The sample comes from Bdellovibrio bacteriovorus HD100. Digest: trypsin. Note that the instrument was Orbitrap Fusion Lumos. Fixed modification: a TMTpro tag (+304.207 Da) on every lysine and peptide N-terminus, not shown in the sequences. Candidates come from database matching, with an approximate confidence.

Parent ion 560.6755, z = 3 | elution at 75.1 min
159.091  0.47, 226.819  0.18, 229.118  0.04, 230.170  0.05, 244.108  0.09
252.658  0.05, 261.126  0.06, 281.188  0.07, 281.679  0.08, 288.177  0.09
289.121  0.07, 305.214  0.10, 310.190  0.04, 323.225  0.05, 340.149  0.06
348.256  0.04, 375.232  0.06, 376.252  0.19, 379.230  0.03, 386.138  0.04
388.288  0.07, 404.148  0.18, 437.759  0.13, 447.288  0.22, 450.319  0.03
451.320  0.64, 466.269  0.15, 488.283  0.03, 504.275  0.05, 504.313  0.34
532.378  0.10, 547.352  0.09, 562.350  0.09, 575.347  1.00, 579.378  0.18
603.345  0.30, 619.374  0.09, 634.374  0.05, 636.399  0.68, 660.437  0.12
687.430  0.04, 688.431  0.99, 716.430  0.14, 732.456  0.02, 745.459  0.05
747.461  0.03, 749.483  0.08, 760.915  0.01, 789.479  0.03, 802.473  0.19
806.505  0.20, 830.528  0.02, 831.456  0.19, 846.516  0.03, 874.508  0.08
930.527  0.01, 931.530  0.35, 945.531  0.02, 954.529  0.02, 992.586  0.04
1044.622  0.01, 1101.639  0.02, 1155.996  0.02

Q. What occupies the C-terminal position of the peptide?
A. Lysine (K).

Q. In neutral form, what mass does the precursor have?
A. Neutral mass: 1679.005 Da; formula: (m/z − 1.00728) × 3.

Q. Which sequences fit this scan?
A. AQALWGLGQK
Assignment confidence: confident

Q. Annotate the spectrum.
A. 159.091 W immonium; 244.108 int. WG; 281.679 y2-NH3^2+; 305.214 intact tag; 310.190 y3-NH3^2+; 348.256 a1; 376.252 b1; 451.320 y1; 488.283 y6-NH3^2+; 504.313 b2; 547.352 a3; 562.350 y2-NH3; 575.347 b3; 579.378 y2; 619.374 y3-NH3; 636.399 y3; 660.437 a4; 688.431 b4; 732.456 y4-NH3; 749.483 y4; 789.479 y5-NH3; 806.505 y5; 846.516 a5; 874.508 b5; 931.530 b6; 992.586 y6; 1044.622 b7; 1101.639 b8